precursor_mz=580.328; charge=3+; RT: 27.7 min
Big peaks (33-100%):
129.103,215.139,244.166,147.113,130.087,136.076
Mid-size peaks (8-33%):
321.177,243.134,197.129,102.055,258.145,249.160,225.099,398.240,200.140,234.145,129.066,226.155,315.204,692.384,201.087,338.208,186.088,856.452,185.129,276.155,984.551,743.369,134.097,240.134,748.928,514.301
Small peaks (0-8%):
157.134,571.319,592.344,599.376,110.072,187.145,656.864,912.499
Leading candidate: EILAEAKKLNDAQAPK, probability 0.99
Share of listed intensity explained: 67%
Backbone bonds with an ion: 11 of 15
Protein match: Immunoglobulin G-binding protein A (spa, P38507)
Precursor neutral mass: 1737.962 Da
Peak identities: 102.06 = a1, 129.10 = y1-H2O, 130.09 = y1-NH3, 147.11 = y1, 157.13 = int LA-CO, 185.13 = int LA, 200.14 = int AK, 201.09 = int AE, 215.14 = a2, 226.16 = y2-H2O, 243.13 = b2, 244.17 = y2, 315.20 = y3, 338.21 = b3-H2O, 514.30 = y5, 592.34 = y11^2, 656.86 = y12^2, 692.38 = y13^2, 743.37 = y7, 748.93 = y14^2, 856.45 = y8, 984.55 = y9

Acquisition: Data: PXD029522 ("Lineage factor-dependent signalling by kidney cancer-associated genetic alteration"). Sampled organism(s): Homo sapiens. The sample: material: cells; health: clear cell renal cell carcinoma; treatment: rabbit IgG control pull-down. The digesting enzyme was trypsin. Spectra were acquired by HCD fragmentation; the instrument was Q Exactive.